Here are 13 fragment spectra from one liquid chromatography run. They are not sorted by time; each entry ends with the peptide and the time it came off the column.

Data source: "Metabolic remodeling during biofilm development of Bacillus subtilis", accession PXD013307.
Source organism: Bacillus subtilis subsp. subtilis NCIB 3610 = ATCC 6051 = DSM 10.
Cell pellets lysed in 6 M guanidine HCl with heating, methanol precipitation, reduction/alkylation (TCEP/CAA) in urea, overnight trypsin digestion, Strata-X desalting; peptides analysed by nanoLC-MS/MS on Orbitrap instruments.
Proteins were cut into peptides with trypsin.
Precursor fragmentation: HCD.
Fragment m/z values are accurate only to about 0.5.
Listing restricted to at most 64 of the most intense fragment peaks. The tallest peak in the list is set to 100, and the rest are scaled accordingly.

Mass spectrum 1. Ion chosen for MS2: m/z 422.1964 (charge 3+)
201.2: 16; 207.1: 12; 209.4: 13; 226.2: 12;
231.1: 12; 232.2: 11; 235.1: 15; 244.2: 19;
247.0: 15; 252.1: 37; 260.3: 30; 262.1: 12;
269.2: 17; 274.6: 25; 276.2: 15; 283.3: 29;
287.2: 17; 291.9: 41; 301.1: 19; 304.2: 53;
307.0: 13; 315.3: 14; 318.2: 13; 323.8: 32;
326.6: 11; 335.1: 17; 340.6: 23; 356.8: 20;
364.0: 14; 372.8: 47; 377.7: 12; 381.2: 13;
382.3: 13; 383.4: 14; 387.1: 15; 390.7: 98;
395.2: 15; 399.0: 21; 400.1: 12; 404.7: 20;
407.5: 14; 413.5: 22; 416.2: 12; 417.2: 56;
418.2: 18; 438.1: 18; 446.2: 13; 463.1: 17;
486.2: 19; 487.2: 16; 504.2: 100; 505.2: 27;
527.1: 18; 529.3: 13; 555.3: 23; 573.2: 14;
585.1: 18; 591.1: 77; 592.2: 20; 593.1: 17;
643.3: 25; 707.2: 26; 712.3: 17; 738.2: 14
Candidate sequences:
1) M(+15.99)NHQFSSLER - secure, 99%
Marked peaks:
- 304.2: y2
- 417.2: y3
- 504.2: y4
- 591.1: y5
- 738.2: y6
- 262.1: b2
- 399.0: b3
- 527.1: b4
- 381.2: b6²⁺ or b3-H2O
- 418.2: y3 isotope
- 505.2: y4 isotope
- 592.2: y5 isotope
RT: 21.3 min

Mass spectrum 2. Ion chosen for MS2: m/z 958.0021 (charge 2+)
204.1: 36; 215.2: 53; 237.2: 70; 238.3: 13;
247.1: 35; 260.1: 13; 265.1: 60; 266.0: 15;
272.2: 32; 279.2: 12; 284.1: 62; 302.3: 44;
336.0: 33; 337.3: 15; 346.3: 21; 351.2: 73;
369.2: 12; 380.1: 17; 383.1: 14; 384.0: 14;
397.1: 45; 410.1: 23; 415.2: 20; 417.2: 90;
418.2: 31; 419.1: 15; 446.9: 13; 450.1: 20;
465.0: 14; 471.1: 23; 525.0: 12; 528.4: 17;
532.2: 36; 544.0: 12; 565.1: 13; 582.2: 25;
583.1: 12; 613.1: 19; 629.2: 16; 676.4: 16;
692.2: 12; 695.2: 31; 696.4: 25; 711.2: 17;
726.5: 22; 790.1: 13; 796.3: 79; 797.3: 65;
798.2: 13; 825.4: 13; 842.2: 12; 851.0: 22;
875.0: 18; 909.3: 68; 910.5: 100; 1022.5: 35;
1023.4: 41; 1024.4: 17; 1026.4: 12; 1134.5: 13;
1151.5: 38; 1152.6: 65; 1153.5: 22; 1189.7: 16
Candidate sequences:
1) TISIMQTNGKDIYVFGK - secure, 99%
Marked peaks:
- 204.1: y2
- 351.2: y3
- 450.1: y4
- 726.5: y6
- 1026.4: y9
- 851.0: y15²⁺
- 215.2: b2
- 302.3: b3
- 415.2: b4
- 1189.7: b11
- 284.1: b3-H2O
- 397.1: b4-H2O
- 528.4: b5-H2O
RT: 44.7 min

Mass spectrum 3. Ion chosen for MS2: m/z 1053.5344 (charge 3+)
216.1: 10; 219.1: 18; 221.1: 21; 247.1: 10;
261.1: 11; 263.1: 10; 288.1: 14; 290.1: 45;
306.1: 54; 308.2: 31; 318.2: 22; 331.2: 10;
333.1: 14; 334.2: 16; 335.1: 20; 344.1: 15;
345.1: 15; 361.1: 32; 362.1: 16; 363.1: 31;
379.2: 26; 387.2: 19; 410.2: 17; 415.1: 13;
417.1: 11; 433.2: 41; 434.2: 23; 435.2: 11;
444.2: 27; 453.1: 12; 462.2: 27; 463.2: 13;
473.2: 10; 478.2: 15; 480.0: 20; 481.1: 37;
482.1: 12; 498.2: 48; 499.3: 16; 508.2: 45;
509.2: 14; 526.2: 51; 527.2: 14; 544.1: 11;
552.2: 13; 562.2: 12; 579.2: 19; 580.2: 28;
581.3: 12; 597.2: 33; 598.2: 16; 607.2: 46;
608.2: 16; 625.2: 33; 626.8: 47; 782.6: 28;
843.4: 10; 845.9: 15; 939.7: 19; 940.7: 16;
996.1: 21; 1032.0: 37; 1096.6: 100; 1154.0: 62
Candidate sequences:
1) YGSAFVPMDEALAQVVIDLSNRPHLEMR - secure, 99%
Marked peaks:
- 306.1: y2
- 435.2: y3
- 939.7: y16²⁺
- 996.1: y17²⁺
- 1032.0: y18²⁺
- 1096.6: y19²⁺
- 1154.0: y20²⁺
- 221.1: b2
- 308.2: b3
- 379.2: b4
- 526.2: b5
- 625.2: b6
- 288.1: y2-H2O
- 417.1: y3-H2O
- 290.1: b3-H2O
- 361.1: b4-H2O
- 508.2: b5-H2O
- 626.8: y16³⁺ or y10²⁺
- 509.2: b5-H2O isotope
- 527.2: b5 isotope
RT: 68.0 min

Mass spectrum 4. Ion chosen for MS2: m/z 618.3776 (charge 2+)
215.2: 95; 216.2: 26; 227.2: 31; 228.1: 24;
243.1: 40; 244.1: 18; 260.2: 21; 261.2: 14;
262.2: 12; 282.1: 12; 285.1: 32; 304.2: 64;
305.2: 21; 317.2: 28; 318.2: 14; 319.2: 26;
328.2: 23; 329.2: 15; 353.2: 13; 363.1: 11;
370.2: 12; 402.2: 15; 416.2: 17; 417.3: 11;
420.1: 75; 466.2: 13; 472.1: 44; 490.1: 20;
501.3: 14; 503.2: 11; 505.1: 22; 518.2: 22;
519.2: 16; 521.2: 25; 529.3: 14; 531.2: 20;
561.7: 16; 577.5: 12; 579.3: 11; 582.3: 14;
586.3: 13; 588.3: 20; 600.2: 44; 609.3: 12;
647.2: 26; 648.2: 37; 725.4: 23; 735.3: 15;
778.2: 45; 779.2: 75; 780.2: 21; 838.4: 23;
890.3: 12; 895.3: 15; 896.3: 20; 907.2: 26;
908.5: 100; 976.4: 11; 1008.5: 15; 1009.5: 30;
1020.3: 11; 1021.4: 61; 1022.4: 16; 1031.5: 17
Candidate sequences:
1) LNGILHSAGIIK - secure, 99%
Marked peaks:
- 260.2: y2
- 501.3: y5
- 588.3: y6
- 725.4: y7
- 838.4: y8
- 420.1: y8²⁺
- 1008.5: y10
- 285.1: b3
- 648.2: b6
- 735.3: b7
- 976.4: b10
- 370.2: a4
- 609.3: parent-H2O²⁺
RT: 36.9 min

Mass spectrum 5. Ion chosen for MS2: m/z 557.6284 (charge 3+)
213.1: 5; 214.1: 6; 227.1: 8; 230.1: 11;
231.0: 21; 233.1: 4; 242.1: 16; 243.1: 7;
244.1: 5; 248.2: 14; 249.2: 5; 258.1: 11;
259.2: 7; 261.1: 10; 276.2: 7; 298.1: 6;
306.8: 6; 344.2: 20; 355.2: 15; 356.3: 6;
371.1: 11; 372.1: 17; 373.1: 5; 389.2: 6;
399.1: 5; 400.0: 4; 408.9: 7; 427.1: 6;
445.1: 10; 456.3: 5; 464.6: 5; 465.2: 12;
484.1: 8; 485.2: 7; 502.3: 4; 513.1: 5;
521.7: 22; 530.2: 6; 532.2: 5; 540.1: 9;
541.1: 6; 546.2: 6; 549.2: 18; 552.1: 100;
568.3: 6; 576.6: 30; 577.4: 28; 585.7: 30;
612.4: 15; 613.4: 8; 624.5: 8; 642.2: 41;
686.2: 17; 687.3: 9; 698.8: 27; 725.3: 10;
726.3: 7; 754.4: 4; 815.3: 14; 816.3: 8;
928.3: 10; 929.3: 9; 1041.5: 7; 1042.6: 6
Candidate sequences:
1) QFLLQLIEHC(+57.02)QNK - secure, 99%
Marked peaks:
- 261.1: y2
- 549.2: y4
- 686.2: y5
- 815.3: y6
- 928.3: y7
- 1041.5: y8
- 521.7: y8²⁺
- 585.7: y9²⁺
- 698.8: y11²⁺
- 276.2: b2
- 502.3: b4
- 532.2: y4-NH3
- 258.1: b2-H2O
- 612.4: b5-H2O
- 248.2: a2
- 371.1: b3-H2O or y3-H2O
- 642.2: y10²⁺ or b10²⁺
- 687.3: y5 isotope
- 816.3: y6 isotope
RT: 48.7 min

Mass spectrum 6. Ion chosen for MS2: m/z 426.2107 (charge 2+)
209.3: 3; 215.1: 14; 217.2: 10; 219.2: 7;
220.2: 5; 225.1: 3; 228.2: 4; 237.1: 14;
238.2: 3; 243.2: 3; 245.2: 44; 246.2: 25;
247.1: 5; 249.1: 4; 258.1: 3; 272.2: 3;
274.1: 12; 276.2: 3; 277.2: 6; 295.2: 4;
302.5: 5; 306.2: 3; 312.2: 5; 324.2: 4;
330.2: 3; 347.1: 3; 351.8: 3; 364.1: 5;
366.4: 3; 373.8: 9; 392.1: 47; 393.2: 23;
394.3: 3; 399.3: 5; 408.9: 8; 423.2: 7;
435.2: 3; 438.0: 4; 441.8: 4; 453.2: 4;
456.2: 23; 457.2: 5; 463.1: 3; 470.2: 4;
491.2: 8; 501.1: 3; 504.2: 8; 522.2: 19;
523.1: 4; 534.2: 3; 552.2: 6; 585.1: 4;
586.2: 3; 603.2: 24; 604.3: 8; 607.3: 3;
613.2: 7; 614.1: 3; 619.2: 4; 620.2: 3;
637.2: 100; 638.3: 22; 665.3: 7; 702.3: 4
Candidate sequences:
1) DVDEFVK - probable, 95%
Marked peaks:
- 246.2: y2
- 393.2: y3
- 522.2: y4
- 637.2: y5
- 215.1: b2
- 330.2: b3
- 394.3: y3 isotope
- 523.1: y4 isotope
- 638.3: y5 isotope
RT: 29.1 min

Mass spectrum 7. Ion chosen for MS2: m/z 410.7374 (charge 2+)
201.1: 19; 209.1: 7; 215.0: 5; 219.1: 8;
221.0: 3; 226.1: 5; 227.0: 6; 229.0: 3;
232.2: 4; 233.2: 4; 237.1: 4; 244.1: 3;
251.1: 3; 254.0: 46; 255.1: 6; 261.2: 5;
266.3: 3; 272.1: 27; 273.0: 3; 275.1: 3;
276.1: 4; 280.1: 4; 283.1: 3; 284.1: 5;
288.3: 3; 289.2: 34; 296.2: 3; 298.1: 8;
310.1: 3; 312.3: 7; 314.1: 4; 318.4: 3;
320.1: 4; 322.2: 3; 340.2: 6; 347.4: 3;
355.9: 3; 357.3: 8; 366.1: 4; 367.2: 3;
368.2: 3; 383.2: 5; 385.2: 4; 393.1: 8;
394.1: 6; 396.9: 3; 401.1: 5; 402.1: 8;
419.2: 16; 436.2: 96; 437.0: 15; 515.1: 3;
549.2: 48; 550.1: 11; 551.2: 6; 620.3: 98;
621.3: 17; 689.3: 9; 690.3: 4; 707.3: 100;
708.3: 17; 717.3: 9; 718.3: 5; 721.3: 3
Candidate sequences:
1) LSALFGGR - secure, 99%
Marked peaks:
- 232.2: y2
- 289.2: y3
- 436.2: y4
- 549.2: y5
- 620.3: y6
- 707.3: y7
- 201.1: b2
- 272.1: b3
- 385.2: b4
- 419.2: y4-NH3
- 689.3: y7-H2O
- 254.0: b3-H2O
- 244.1: a3
- 437.0: y4 isotope
- 550.1: y5 isotope
- 621.3: y6 isotope
- 708.3: y7 isotope
RT: 35.3 min

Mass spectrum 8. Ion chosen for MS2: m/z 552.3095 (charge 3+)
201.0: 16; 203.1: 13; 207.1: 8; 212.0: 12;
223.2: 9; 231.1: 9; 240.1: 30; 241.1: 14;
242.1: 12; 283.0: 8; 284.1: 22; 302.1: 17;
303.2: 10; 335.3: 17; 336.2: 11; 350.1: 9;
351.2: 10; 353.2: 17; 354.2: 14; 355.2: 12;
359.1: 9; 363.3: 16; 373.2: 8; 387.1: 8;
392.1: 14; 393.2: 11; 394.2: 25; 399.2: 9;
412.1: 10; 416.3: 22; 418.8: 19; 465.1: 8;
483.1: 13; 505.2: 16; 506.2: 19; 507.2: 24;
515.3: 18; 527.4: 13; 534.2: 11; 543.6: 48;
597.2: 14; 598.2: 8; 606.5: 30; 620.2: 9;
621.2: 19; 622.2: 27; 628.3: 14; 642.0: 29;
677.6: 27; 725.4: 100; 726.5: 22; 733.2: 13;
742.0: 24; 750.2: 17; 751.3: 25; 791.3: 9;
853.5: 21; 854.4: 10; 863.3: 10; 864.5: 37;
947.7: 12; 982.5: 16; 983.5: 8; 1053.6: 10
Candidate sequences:
1) ATEAAGTAEQPLVLRK - secure, 99%
Marked peaks:
- 416.3: y3
- 515.3: y4
- 628.3: y5
- 725.4: y6
- 853.5: y7
- 982.5: y8
- 1053.6: y9
- 527.4: y9²⁺
- 606.5: y11²⁺
- 642.0: y12²⁺
- 677.6: y13²⁺
- 742.0: y14²⁺
- 302.1: b3
- 373.2: b4
- 620.2: b13²⁺
- 284.1: b3-H2O
- 726.5: y6 isotope
- 854.4: y7 isotope
- 983.5: y8 isotope
RT: 28.6 min

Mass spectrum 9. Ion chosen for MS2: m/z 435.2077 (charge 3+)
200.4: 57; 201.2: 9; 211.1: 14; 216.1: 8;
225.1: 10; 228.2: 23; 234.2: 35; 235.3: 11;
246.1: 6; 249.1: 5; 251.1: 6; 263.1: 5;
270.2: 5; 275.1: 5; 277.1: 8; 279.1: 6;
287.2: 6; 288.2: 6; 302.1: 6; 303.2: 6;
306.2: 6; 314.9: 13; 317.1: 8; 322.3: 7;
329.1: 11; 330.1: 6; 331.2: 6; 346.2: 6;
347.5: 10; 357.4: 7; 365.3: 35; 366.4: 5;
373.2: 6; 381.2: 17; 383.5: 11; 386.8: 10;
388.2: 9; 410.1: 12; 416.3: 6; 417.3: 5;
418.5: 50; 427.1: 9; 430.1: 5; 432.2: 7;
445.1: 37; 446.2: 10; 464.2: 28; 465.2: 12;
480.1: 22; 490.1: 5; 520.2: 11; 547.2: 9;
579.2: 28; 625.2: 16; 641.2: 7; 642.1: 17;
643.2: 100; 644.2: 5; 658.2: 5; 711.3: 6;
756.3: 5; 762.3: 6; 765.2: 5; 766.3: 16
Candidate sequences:
1) HSYGPSQDWVK - secure, 99%
Marked peaks:
- 246.1: y2
- 432.2: y3
- 547.2: y4
- 762.3: y6
- 225.1: b2
- 388.2: b3
- 445.1: b4
- 579.2: b10²⁺
- 228.2: y2-H2O
- 427.1: b4-H2O
- 446.2: b4 isotope
RT: 26.6 min

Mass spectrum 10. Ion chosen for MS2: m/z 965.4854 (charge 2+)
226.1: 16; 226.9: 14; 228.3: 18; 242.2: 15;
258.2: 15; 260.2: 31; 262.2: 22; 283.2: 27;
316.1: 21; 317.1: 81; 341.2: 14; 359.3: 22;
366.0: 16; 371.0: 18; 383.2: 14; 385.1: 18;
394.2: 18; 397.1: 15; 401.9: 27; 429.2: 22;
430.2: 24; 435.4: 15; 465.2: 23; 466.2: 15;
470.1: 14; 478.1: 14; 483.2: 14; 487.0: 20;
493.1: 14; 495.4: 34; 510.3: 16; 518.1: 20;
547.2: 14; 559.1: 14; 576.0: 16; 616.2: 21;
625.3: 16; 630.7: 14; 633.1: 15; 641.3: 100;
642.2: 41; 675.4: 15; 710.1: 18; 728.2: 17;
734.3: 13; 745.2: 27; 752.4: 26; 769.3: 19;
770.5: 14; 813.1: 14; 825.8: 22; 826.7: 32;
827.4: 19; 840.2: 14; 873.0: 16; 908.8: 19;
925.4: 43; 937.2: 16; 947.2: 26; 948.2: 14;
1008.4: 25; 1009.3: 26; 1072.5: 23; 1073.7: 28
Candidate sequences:
1) SDNIGEEIM(+15.99)GVQPNAVLK - secure, 99%
Marked peaks:
- 260.2: y2
- 359.3: y3
- 641.3: y6
- 769.3: y7
- 925.4: y9
- 1072.5: y10
- 317.1: b3
- 487.0: b5
- 616.2: b6
- 745.2: b7
- 242.2: y2-H2O
- 470.1: b5-NH3
- 728.2: b7-NH3
- 840.2: b8-H2O
- 430.2: b4 or y4
- 642.2: y6 isotope
RT: 43.6 min

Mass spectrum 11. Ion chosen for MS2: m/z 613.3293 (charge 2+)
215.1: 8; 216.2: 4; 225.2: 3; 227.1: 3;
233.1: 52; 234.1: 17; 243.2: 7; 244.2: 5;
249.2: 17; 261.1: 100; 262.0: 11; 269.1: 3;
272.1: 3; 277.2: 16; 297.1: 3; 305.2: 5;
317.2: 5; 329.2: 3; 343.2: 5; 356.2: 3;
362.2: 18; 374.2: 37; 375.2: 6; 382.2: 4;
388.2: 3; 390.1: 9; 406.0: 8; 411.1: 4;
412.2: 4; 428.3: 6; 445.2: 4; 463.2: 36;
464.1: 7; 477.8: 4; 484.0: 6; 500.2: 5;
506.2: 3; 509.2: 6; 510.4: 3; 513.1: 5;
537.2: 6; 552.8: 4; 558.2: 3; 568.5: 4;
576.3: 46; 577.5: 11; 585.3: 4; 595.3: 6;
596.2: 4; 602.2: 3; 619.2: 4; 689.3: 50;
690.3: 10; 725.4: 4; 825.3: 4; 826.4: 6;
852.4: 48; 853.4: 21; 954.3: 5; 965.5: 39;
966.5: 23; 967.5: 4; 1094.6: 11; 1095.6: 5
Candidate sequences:
1) MELYIITGASK - secure, 99%
Marked peaks:
- 234.1: y2
- 305.2: y3
- 362.2: y4
- 463.2: y5
- 576.3: y6
- 689.3: y7
- 852.4: y8
- 965.5: y9
- 1094.6: y10
- 261.1: b2
- 374.2: b3
- 537.2: b4
- 445.2: y5-H2O
- 558.2: y6-H2O
- 243.2: b2-H2O
- 356.2: b3-H2O
- 233.1: a2
- 509.2: a4
- 375.2: b3 isotope
- 464.1: y5 isotope
- 577.5: y6 isotope
- 690.3: y7 isotope
- 853.4: y8 isotope
- 966.5: y9 isotope
- 1095.6: y10 isotope
RT: 44.9 min

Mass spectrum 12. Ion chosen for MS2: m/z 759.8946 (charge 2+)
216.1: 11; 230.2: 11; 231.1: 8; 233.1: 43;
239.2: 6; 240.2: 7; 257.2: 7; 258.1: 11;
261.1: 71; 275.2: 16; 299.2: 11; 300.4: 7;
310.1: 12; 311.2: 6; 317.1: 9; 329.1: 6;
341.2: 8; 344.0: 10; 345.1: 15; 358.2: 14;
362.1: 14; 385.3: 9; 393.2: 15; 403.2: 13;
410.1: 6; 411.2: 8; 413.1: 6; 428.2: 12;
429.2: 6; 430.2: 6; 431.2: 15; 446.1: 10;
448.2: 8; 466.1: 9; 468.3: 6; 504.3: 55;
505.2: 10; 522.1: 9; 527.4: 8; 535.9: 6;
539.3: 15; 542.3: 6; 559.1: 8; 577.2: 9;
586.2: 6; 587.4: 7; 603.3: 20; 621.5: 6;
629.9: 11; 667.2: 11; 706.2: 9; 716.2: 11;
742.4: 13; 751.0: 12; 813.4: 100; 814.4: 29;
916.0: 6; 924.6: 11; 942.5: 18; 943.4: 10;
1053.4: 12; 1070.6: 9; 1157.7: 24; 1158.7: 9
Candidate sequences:
1) METSQEPLVTQKK - secure, 99%
Marked peaks:
- 275.2: y2
- 403.2: y3
- 504.3: y4
- 603.3: y5
- 716.2: y6
- 813.4: y7
- 942.5: y8
- 1070.6: y9
- 535.9: y9²⁺
- 1157.7: y10
- 629.9: y11²⁺
- 261.1: b2
- 362.1: b3
- 577.2: b5
- 706.2: b6
- 257.2: y2-H2O
- 258.1: y2-NH3
- 385.3: y3-H2O
- 586.2: y5-NH3
- 924.6: y8-H2O
- 344.0: b3-H2O
- 431.2: b4-H2O
- 559.1: b5-H2O
- 233.1: a2
- 751.0: parent-H2O²⁺
- 505.2: y4 isotope
- 814.4: y7 isotope
- 943.4: y8 isotope
- 1158.7: y10 isotope
RT: 21.8 min

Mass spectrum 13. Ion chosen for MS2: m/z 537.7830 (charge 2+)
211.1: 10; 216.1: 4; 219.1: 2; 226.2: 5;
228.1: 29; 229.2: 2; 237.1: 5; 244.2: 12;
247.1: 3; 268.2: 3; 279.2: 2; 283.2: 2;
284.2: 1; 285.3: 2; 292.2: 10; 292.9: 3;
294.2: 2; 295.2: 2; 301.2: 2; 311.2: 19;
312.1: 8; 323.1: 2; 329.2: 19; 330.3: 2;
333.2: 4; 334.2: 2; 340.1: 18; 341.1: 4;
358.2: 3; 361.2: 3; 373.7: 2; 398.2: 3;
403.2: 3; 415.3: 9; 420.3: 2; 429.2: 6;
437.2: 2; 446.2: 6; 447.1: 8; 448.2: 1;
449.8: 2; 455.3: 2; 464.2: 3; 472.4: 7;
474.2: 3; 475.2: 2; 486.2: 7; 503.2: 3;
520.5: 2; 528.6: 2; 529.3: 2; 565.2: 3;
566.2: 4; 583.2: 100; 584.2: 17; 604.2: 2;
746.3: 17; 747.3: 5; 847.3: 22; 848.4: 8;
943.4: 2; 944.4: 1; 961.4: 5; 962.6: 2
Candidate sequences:
1) LNTYPAGNPK - secure, 99%
Marked peaks:
- 244.2: y2
- 358.2: y3
- 415.3: y4
- 486.2: y5
- 583.2: y6
- 292.2: y6²⁺
- 746.3: y7
- 847.3: y8
- 961.4: y9
- 228.1: b2
- 329.2: b3
- 226.2: y2-H2O
- 340.1: y3-H2O
- 398.2: y4-NH3
- 566.2: y6-NH3
- 211.1: b2-NH3
- 311.2: b3-H2O
- 474.2: b4-H2O
- 464.2: a4
- 584.2: y6 isotope
- 747.3: y7 isotope
- 848.4: y8 isotope
- 962.6: y9 isotope
RT: 20.8 min